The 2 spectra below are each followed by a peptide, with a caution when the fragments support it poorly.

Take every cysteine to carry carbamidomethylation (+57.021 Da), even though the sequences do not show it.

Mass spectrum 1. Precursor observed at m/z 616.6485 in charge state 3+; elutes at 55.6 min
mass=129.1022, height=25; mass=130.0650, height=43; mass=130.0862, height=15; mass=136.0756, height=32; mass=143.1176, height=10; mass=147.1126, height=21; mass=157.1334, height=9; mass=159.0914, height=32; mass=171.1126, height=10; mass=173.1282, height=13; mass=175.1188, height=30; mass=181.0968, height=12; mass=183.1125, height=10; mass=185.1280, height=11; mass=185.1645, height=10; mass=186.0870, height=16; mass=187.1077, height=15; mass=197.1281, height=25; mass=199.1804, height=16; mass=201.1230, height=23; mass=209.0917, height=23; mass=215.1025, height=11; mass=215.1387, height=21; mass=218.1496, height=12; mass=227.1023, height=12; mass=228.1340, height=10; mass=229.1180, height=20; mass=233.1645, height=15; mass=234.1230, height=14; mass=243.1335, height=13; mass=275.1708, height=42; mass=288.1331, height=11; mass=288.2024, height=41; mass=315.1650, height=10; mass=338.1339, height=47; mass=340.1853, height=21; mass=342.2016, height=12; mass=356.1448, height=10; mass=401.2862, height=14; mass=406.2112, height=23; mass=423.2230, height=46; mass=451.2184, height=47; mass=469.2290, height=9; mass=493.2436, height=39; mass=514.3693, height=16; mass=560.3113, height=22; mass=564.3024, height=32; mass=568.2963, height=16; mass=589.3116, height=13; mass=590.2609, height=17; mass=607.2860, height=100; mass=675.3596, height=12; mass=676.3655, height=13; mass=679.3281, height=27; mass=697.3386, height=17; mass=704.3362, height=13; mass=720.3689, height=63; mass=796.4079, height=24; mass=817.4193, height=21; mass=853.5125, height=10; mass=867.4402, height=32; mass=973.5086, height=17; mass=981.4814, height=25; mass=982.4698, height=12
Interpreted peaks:
ion	m/z
y(1)	147.1126
y(2)	218.1496
y(3)	275.1708
y(4)	406.2112
y(5)	493.2436
y(6)	607.2860
y(7)	720.3689
b(2)	227.1023
b(3)	356.1448
b(4)	469.2290
b(6)	697.3386
b(7)	796.4079
b(8)	867.4402
b(9)	981.4814
y(1)-H2O	129.1022
y(1)-NH3	130.0862
y(2)-NH3	201.1230
y(6)-NH3	590.2609
b(2)-H2O	209.0917
b(3)-H2O	338.1339
b(4)-H2O	451.2184
b(5)-H2O	564.3024
b(6)-H2O	679.3281
internal VA-CO	143.1176
internal VA	171.1126
internal AN	186.0870
internal DV-CO	187.1077
internal DV	215.1025
internal EI-CO	215.1387
internal LN	228.1340
internal ID	229.1180
internal EI	243.1335
internal LNS	315.1650
internal PEI	340.1853
internal IID	342.2016
internal PEIID	568.2963
First choice: EPEIIDVANFLNSMGAK
How sure: 75%

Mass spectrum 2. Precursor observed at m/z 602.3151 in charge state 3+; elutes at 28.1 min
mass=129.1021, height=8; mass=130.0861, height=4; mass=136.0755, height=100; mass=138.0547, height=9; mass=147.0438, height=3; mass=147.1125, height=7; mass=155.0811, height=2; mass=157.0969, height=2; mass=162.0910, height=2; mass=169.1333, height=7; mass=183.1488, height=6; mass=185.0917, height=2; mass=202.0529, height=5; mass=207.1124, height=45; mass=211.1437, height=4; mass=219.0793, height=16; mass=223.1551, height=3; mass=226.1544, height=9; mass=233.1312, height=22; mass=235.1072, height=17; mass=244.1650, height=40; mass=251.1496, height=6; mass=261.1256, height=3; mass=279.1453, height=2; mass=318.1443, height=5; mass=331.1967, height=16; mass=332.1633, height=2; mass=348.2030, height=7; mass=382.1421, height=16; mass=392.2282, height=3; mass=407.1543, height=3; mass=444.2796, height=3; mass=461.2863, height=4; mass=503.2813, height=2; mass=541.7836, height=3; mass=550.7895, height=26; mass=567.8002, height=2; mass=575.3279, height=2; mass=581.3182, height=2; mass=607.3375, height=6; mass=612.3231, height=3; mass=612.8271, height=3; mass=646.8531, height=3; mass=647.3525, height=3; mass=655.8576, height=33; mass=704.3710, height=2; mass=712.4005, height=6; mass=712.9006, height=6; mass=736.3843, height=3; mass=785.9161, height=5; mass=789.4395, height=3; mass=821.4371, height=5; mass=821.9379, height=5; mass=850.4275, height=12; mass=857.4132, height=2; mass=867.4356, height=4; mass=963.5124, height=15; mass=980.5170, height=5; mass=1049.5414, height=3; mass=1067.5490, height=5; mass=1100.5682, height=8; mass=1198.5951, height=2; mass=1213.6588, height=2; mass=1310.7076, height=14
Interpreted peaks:
ion	m/z
y(1)	147.1125
y(2)	244.1650
y(3)	331.1967
y(4)	444.2796
y(5)	607.3375
y(6)	736.3843
y(7)	850.4275
y(8)	963.5124
y(9)	1100.5682
y(9)(2+)	550.7895
y(10)	1213.6588
y(11)	1310.7076
y(11)(2+)	655.8576
y(12)(2+)	712.4005
y(13)(2+)	785.9161
y(14)(2+)	821.4371
b(2)	235.1072
b(3)	382.1421
b(10)	1198.5951
y(1)-H2O	129.1021
y(1)-NH3	130.0861
y(2)-H2O	226.1544
y(3)-H2O(2+)	157.0969
y(9)-H2O(2+)	541.7836
y(11)-H2O(2+)	646.8531
y(14)-CH4SO(2+)	789.4395
b(3)-CH4SO	318.1443
a(2)	207.1124
internal LP-CO	183.1488
internal SP	185.0917
internal LP	211.1437
internal AM[Oxidation]	219.0793
internal LH-CO	223.1551
internal M[Oxidation]L-CO	233.1312
internal LH	251.1496
internal M[Oxidation]L	261.1256
internal AM[Oxidation]L	332.1633
internal PLH	348.2030
internal NEY	407.1543
internal LPLH	461.2863
internal PLHLN	575.3279
internal PLHLNE	704.3710
immonium Y	136.0755
y(11)-H2O(2+) 13C	647.3525
y(12)(2+) 13C	712.9006
y(14)(2+) 13C	821.9379
First choice: YAM[Oxidation]LPLHLNEYLSPK
How sure: 75%

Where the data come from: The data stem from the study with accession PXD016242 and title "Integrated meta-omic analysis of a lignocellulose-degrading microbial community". Sample conditions: organism: SEM1b microbial consortium (Ruminiclostridium thermocellum, Coprothermobacter proteolyticus, Methanothermobacter thermautotrophicus and others); material: cells from culture; medium: spruce cellulose medium; time: 18 h. Protease used: trypsin. The measurements used Q Exactive as the mass spectrometer and HCD for fragmentation.